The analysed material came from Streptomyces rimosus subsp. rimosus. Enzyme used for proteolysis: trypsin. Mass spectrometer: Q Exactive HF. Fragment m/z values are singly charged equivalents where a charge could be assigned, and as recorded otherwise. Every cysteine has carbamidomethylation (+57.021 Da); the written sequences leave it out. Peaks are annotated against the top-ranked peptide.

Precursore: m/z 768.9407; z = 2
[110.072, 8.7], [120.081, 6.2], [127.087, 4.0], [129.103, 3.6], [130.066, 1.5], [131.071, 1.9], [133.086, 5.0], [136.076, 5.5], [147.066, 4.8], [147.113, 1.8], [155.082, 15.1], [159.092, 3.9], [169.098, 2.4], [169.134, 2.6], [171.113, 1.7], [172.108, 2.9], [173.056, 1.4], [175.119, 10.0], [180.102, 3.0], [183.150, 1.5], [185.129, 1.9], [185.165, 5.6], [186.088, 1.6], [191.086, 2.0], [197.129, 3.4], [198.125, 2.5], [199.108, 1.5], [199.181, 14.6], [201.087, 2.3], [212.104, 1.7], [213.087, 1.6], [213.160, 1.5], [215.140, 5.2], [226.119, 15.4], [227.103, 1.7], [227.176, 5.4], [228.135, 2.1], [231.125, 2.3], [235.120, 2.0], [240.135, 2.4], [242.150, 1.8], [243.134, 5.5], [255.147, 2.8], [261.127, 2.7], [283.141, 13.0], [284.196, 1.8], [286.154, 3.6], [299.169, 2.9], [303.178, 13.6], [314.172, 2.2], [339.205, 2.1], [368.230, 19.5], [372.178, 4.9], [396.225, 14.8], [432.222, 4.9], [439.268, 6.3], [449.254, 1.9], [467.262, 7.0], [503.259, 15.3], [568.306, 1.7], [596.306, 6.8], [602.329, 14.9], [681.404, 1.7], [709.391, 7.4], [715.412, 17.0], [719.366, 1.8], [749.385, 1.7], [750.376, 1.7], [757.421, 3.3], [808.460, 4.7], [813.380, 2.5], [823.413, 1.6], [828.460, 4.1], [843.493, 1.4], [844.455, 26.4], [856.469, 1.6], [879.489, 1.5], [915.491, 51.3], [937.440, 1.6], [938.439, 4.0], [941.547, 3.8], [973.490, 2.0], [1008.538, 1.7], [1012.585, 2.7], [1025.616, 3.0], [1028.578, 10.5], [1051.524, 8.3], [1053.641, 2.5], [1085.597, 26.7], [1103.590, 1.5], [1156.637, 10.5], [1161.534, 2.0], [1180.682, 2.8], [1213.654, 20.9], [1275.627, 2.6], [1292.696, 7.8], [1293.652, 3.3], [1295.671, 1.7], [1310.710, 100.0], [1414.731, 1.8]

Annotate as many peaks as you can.
m/z 175.119: y1
m/z 303.178: y2
m/z 432.222: y3
m/z 503.259: y4
m/z 602.329: y5
m/z 715.412: y6
m/z 844.455: y7
m/z 915.491: y8
m/z 1028.578: y9
m/z 1085.597: y10
m/z 1156.637: y11
m/z 1213.654: y12
m/z 1310.710: y13
m/z 227.176: b2
m/z 286.154: y2-17
m/z 1292.696: y13-18
m/z 199.181: a2
m/z 127.087: int(PG-28)
m/z 155.082: int(PG)
m/z 171.113: int(GL)
m/z 185.129: int(LA)
m/z 185.165: int(LV-28)
m/z 186.088: int(GAG)
m/z 201.087: int(AE)
m/z 213.160: int(LV)
m/z 215.140: int(EL-28)
m/z 226.119: int(PGA)
m/z 242.150: int(AGL)
m/z 243.134: int(EL)
m/z 283.141: int(PGAG)
m/z 284.196: int(LVA)
m/z 314.172: int(LAE)
m/z 339.205: int(LPGA)
m/z 396.225: int(PGAGL)
m/z 467.262: int(PGAGLA)

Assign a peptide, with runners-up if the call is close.
LLPGAGLAELVAEQR
Conf.: almost certain

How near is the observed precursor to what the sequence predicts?
Calculated m/z: 768.9408; error: -0.2 ppm.

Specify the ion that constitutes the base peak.
m/z: 1310.710 | Ion: y13 | Description: the last 13 residues (PGAGLAELVAEQR), charge 1+

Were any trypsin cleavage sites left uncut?
No missed cleavages.

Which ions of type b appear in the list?
b2.